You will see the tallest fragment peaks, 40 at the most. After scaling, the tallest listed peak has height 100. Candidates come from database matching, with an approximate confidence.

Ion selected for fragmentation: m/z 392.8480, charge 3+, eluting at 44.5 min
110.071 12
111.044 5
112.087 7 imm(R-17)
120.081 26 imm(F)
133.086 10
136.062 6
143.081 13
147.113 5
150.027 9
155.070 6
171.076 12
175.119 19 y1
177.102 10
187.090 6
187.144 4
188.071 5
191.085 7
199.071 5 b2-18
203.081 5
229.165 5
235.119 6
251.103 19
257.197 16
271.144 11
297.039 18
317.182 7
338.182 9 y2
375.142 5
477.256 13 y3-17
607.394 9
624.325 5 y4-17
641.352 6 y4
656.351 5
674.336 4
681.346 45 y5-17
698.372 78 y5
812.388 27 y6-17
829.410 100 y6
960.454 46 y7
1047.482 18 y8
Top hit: ESMMGFRYR
Certainty: firm, 99%
PTMs: none | Formula: C50H77N15O14S2 | Calculated mass: 1175.5216 Da | Precursor error: +0.5 ppm | Share of listed intensity explained: 65% | Backbone bonds with an ion: 7 of 8 | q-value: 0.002 | Order not shown by the fragments: F6-R7

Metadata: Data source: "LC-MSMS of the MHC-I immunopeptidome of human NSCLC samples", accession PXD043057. The sample was prepared from Homo sapiens. Peptides analyzed as is, no protease digest. For these measurements the instrument was orbitrap.